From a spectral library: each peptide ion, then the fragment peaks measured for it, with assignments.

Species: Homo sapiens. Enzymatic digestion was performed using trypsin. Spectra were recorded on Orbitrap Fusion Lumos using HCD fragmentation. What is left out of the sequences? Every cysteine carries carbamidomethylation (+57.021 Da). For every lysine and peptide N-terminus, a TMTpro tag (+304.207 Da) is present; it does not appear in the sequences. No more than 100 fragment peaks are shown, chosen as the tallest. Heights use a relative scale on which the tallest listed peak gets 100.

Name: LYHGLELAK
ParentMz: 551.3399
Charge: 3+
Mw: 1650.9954
388.225=100 b4^2+
581.363=60 b2
359.715=47 b3^2+
522.358=46 y2
451.321=41 y1
509.289=40 b6^2+
110.071=34 Imm-H
635.442=26 y3
418.299=20 b1
764.485=20 y4
444.768=19 b5^2+
430.770=17 y5-NH3^2+
934.591=11 y6
178.405=11
718.422=9 b3
495.291=8
345.717=7
305.215=6 intact tag
775.443=6 b4
143.118=6 GL-CO internal
553.368=6 a2
877.569=5 y5
565.831=5 b7^2+
230.170=5
374.228=5
690.427=5 a3
746.475=5 y4-H2O
688.433=4
195.088=4 HG internal
519.289=4
390.304=4 a1
387.724=4
575.348=4
746.392=4
564.405=4
136.076=3 Imm-Y
388.288=3
178.412=3
215.139=3 LE-CO internal
1017.570=3 b6
580.360=3
633.847=3
748.899=3
633.345=3
536.328=3 y7^2+
749.448=3
748.947=2
748.446=2
748.398=2
437.215=2 HGLE internal
233.180=2
745.940=2
171.113=2 GL internal
521.356=2
300.156=2 GLE internal
301.130=2 YH internal
359.214=2
500.284=2 b6-H2O^2+
745.893=2
243.134=2 LE internal
888.527=2 b5
337.720=2
450.318=2
1071.650=1 y7
358.151=1 YHG internal
1130.653=1 b7
308.172=1 HGL internal
1341.676=1
601.350=1 b8^2+
232.177=1
755.389=1
747.944=1
860.532=1 a5
1331.638=1
255.145=1
1329.639=1
660.438=1
1343.675=1
120.081=1
698.368=1
634.440=1
606.833=1
235.119=1
575.831=1
273.135=1 YH-CO internal
404.284=1
175.119=1
508.789=1
1337.660=1
269.099=1
Probability: 99%